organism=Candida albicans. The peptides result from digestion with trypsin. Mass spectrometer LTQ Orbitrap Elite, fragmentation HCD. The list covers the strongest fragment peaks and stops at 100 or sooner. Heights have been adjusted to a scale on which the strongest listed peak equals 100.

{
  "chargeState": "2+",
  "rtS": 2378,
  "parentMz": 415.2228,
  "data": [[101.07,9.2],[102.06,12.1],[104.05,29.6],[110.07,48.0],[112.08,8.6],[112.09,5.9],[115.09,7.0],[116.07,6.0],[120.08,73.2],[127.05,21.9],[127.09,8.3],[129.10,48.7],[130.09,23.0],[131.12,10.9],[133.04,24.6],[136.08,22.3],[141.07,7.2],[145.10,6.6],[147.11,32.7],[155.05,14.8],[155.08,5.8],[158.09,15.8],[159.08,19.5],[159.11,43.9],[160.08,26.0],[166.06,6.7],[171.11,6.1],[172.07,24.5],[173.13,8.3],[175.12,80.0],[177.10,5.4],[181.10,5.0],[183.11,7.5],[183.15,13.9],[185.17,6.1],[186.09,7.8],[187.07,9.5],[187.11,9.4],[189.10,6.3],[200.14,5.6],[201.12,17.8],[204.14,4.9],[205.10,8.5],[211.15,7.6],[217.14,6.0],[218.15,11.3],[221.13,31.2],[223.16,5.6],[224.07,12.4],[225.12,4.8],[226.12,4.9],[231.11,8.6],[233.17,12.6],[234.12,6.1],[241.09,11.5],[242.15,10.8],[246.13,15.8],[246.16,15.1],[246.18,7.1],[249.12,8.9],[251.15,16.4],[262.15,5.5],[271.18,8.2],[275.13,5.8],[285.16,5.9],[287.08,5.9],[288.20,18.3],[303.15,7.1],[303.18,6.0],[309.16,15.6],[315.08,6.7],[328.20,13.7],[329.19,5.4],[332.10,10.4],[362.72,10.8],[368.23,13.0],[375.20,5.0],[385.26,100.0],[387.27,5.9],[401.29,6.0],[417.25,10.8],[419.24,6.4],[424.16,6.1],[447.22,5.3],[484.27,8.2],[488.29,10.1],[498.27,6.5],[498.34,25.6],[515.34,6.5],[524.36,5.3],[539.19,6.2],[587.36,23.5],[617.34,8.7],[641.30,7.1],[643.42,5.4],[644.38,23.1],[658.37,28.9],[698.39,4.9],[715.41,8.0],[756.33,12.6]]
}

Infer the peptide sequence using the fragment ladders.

The precursor's neutral mass is 828.431 Da, given m/z 415.2228 and charge 2+.

For the y series, read from the C-terminus and start from water plus a proton (19.018):
y1 175.12: +156.10 = R
y2 288.20: +113.08 = L/I
y3 385.26: +97.06 = P
y4 498.34: +113.08 = L/I
y5 658.37: +160.03 = C(+57.02)
Gap between the last y ion and the whole peptide (MH+): 171.07 = perhaps G + N (order unknown)

Reading the b ions from the N-terminus, with a proton (1.007) as the start:
b2 172.07: +171.06 = perhaps G + N (order unknown)
b3 332.10: +160.03 = C(+57.02)

Combined: [gap 171.06]C[+57.0215]LPLR. These steps give only the mass of each gap. Any L could be I.

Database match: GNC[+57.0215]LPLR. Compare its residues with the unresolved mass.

GN weighs 171.064, for the gap of 171.06.
Its calculated mass is 828.428 Da, and the precursor gives 828.431.

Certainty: almost certain
Matched peaks:
  175.12 y1
  288.20 y2
  385.26 y3
  498.34 y4
  658.37 y5
  172.07 b2
  332.10 b3
  158.09 y1-NH3
  271.18 y2-NH3
  368.23 y3-NH3
  155.05 b2-NH3
  315.08 b3-NH3
  112.09 imm(R-NH3)
  133.04 imm(C(cam))